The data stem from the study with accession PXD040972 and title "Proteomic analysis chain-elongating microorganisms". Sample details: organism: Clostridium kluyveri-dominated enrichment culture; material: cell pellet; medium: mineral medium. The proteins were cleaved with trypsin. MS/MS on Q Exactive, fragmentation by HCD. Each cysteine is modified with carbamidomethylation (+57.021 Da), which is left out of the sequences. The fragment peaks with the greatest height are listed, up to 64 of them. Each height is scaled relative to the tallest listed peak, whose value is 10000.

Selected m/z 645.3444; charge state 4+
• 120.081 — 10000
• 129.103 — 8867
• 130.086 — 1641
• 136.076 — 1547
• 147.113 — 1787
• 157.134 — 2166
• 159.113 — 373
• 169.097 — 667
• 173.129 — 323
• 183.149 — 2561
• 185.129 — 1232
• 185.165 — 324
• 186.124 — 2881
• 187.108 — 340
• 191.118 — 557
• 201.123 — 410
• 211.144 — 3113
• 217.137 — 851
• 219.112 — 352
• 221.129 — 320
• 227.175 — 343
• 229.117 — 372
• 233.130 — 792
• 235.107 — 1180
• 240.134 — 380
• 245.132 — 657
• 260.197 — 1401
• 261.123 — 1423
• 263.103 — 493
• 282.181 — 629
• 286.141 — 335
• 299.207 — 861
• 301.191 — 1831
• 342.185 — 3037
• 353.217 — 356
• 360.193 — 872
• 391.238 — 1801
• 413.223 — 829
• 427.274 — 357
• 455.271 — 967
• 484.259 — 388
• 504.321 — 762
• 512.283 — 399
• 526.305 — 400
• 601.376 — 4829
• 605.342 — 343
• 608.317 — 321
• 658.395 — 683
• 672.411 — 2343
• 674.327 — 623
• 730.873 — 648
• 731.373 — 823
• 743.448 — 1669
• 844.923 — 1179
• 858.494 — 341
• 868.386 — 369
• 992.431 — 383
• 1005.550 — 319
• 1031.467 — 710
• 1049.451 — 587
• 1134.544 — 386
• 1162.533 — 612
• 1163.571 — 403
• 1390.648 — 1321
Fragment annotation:
* 147.11 = y1 +K
* 260.20 = y2 +I
* 391.24 = y3 +M
* 504.32 = y4 +I
* 601.38 = y5 +P
* 301.19 = y5++
* 672.41 = y6 +A
* 743.45 = y7 +A
* 1005.55 = y9 +DF
* 299.21 = b3 +LGK
* 658.40 = b6 +PYV
* 674.33 = b12++
* 730.87 = b13++ +L
* 844.92 = b15++ +ID
* 129.10 = y1-H2O
* 130.09 = y1-NH3
* 282.18 = b3-NH3
* 169.10 = internal AP
* 183.15 = internal PI-CO
* 186.12 = internal GK
* 191.12 = internal FA-CO
* 201.12 = internal ID-CO
* 211.14 = internal PI
* 217.14 = internal IM-CO
* 219.11 = internal FA
* 227.18 = internal LI
* 229.12 = internal ID
* 233.13 = internal PY-CO
* 235.11 = internal DF-CO
* 240.13 = internal AAP
* 245.13 = internal IM
* 261.12 = internal PY
* 263.10 = internal DF
* 342.19 = internal PIM
* 353.22 = internal AAPI
* 360.19 = internal PYV
* 413.22 = internal APIM
* 455.27 = internal PIMI
* 120.08 = imm. F
* 136.08 = imm. Y
* 731.37 = b13++ iso1
Match: LGKPYVYTCHAGLIDFAAPIMIK
Match confidence: 0.99
PTMs: only the fixed ones | Formula: C121H188N28O30S2 | Mass error: -0.1 ppm | Matched intensity: 84% | Bonds covered: 13 of 22 | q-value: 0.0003 | Precursor neutral mass: 2577.348 Da